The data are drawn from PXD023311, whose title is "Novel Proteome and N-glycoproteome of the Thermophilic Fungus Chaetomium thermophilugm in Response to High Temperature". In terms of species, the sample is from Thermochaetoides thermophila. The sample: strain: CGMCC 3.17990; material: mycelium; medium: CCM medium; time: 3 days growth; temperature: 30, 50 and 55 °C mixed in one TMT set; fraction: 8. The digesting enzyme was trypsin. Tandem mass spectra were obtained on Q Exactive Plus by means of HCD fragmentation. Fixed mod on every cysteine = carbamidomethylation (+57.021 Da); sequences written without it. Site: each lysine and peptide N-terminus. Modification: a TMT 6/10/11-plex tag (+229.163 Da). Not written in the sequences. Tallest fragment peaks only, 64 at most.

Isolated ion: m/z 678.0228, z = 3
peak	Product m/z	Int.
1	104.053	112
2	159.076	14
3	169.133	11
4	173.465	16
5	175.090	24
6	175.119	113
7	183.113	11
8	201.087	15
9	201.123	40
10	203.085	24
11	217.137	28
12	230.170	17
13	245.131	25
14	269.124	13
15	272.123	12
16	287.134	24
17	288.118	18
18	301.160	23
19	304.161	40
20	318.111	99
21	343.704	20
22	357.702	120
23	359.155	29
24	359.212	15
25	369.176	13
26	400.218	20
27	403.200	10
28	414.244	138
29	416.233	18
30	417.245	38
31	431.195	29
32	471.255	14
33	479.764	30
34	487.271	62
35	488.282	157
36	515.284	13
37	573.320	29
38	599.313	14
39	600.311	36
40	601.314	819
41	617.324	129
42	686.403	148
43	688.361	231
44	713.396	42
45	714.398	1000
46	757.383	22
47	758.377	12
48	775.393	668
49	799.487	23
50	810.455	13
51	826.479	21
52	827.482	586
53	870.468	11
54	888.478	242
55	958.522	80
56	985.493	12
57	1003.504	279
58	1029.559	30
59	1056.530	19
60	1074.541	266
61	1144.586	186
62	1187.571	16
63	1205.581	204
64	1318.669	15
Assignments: 175.119 y1, 304.161 y2, 417.245 y3, 488.282 y4, 617.324 y5, 688.361 y6, 775.393 y7, 888.478 y8, 1003.504 y9, 1074.541 y10, 1205.581 y11, 1318.669 y12, 359.212 b1, 416.233 b2, 487.271 b3, 601.314 b4, 714.398 b5, 827.482 b6, 958.522 b7, 1029.559 b8, 1144.586 b9, 287.134 y2-NH3, 400.218 y3-NH3, 471.255 y4-NH3, 599.313 y5-H2O, 757.383 y7-H2O, 870.468 y8-H2O, 985.493 y9-H2O, 1056.530 y10-H2O, 1187.571 y11-H2O, 810.455 b6-NH3, 573.320 a4, 686.403 a5, 799.487 a6, 159.076 int. SA, 175.090 int. MA-CO, 183.113 int. IS-H2O, 201.087 int. AE, 201.123 int. IS, 203.085 int. MA, 217.137 int. LM-CO, 245.131 int. LM, 272.123 int. AEA, 288.118 int. SAE, 318.111 int. MAD, 359.155 int. SAEA, 431.195 int. LMAD, 104.053 immonium M, 230.170 cleaved tag
Sequences that fit:
  EGANILMADISAEALER - confident, 99%
Mods: only the fixed ones; Elemental formula: C83[13C]4H147N22[15N]O30S; Theoretical neutral mass: 2031.0509 Da; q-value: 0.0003; Organism: Chaetomium thermophilum; Neutral mass: 2031.047 Da